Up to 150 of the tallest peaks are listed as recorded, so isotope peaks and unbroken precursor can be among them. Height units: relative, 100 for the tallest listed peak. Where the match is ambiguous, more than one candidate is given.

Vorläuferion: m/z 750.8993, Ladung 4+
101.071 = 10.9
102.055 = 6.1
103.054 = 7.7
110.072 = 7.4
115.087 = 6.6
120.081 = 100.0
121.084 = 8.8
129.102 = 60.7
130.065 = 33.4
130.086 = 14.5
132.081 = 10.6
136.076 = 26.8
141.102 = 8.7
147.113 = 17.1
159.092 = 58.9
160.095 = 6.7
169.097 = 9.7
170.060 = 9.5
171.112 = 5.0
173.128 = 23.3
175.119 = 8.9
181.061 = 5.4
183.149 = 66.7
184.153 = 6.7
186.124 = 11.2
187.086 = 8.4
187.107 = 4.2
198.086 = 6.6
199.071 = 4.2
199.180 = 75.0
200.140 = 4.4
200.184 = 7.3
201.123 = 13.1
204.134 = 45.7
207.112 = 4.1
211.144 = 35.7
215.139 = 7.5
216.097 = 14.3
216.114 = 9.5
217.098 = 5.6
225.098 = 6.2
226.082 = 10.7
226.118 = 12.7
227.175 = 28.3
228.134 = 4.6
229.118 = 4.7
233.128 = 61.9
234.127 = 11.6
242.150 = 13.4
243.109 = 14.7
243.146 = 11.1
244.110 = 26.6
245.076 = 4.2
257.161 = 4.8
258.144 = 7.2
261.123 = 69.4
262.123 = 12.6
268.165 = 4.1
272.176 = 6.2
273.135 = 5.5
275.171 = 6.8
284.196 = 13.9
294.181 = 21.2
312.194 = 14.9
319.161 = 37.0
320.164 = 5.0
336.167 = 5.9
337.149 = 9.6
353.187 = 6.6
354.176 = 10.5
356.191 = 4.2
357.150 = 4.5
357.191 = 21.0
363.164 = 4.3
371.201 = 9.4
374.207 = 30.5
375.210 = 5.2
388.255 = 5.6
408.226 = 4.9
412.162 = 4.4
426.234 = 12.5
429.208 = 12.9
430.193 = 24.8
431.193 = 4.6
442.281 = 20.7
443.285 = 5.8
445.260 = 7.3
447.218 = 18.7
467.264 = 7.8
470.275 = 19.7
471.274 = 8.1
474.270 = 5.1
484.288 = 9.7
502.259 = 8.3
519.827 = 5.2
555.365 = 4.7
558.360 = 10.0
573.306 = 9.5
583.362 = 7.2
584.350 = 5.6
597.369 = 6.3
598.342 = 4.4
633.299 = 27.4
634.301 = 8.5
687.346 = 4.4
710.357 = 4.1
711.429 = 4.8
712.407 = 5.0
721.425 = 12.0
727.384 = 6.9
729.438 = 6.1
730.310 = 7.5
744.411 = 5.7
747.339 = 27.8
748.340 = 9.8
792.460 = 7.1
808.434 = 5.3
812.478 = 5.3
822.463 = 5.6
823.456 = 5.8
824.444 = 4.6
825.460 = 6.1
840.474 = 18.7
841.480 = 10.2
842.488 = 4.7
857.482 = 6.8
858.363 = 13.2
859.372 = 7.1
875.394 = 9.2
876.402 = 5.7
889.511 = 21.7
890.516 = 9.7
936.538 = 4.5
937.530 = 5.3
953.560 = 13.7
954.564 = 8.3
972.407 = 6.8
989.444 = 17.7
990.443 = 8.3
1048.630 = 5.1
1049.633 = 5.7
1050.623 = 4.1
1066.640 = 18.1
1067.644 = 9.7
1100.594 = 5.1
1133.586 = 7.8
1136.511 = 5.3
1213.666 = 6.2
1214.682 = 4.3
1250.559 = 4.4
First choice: LLGWIQNKIPYLPITNFNQNWQDGK
How sure: firm
Lower-ranked matches: -
Mods: none; Theoretical neutral mass: 2999.5658 Da; Precursor error: +0.8 ppm; Bonds covered: 17 of 24; Protein: Filamin-B (FLNB, O75369); Position in protein: 145-169; Protein's organism: Homo sapiens; Precursor neutral mass: 2999.568 Da; Order not shown by the fragments: Q6-N7, P10-T15
Peaks accounted for:
101.071,Imm-Q
120.081,Imm-F
121.084,Imm-F M+1
129.102,y1-H2O
130.086,y1-NH3
136.076,Imm-Y
147.113,y1
159.092,Imm-W
160.095,Imm-W M+1
186.124,y2-H2O
187.107,y2-NH3
199.180,a2
200.184,a2 M+1
204.134,y2
227.175,b2
284.196,b3
294.181,int(PIT-H2O)
312.194,int(PIT)
319.161,y3
320.164,y3 M+1
356.191,int(IQN)
357.150,int(NQN)
357.191,int(LGW)
363.164,int(TNF)
371.201,int(QNK)
374.207,int(IPY)
375.210,int(IPY) M+1
426.234,int(PITN)
429.208,y4-H2O
430.193,y4-NH3
431.193,y4-NH3 M+1
442.281,a4
443.285,a4 M+1
447.218,y4
470.275,b4
471.274,b4 M+1
484.288,int(IQNK)
555.365,a5
573.306,int(PITNF)
583.362,b5
633.299,y5
634.301,y5 M+1
687.346,int(PITNFN)
730.310,y6-NH3
747.339,y6
748.340,y6 M+1
808.434,b7-NH3
825.460,b7
875.394,y7
876.402,y7 M+1
936.538,b8-NH3
953.560,b8
954.564,b8 M+1
989.444,y8
990.443,y8 M+1
1048.630,b9-H2O
1049.633,b9-H2O M+1
1066.640,b9
1067.644,b9 M+1
1136.511,y9
1250.559,y10

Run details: Sample organism: Homo sapiens. Conditions of this sample: strain: HUVEC (primary human umbilical vein endothelial cells); material: endothelial cells; treatment: interleukin 1-beta; extract: cytoplasmic fraction; method: Q Exactive, data-dependent acquisition, label-free. Cleavage enzyme: trypsin. Fragmentation type: HCD.